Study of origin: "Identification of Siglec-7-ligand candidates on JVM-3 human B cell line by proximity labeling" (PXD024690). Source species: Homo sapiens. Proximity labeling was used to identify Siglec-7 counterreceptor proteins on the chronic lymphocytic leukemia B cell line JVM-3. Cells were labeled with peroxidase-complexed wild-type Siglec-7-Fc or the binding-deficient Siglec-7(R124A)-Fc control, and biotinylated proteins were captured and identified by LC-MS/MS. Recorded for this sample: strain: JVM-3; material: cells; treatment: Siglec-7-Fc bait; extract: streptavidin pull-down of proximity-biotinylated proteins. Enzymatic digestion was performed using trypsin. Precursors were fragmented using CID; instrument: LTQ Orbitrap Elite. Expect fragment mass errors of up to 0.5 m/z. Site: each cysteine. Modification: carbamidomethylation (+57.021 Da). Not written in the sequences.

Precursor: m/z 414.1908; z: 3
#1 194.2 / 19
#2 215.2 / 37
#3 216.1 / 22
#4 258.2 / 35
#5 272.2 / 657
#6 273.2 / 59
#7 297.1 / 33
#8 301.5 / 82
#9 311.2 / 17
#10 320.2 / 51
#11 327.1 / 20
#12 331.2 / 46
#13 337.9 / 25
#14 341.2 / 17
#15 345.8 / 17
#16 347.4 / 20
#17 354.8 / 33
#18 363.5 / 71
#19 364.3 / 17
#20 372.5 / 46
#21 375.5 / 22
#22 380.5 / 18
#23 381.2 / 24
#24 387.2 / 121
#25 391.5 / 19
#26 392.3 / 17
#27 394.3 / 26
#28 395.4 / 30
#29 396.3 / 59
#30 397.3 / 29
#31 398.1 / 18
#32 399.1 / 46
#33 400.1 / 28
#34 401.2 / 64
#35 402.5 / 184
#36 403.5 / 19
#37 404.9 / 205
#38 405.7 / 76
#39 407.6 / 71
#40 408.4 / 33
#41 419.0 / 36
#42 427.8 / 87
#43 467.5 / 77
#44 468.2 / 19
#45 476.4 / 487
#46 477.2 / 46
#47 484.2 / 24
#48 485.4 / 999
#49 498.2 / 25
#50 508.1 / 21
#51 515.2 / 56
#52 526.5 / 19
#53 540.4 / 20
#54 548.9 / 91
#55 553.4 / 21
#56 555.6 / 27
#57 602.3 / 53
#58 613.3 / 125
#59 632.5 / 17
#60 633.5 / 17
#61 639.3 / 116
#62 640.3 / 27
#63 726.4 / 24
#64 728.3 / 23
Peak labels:
ion	m/z
y2	272.2
y3	387.2
y4	515.2
y5	602.3
y5²⁺	301.5
y9²⁺	548.9
b6	639.3
b6²⁺	320.2
b7	726.4
b8²⁺	427.8
b9²⁺	485.4
b9-H2O²⁺	476.4
b6 iso1	640.3
Putative peptide: GSDHLESQDPR, firm
Modifications: none
Formula: C49H77N17O21
Calculated mass: 1239.5480 Da
Matched intensity: 58%
Cleavages seen: 5 of 10
From protein: HERV-H LTR-associating protein 2 (HHLA2, Q9UM44)
Protein's organism: Homo sapiens
Residues whose order the peaks leave open: G1-S2, D3-E6, P10-R11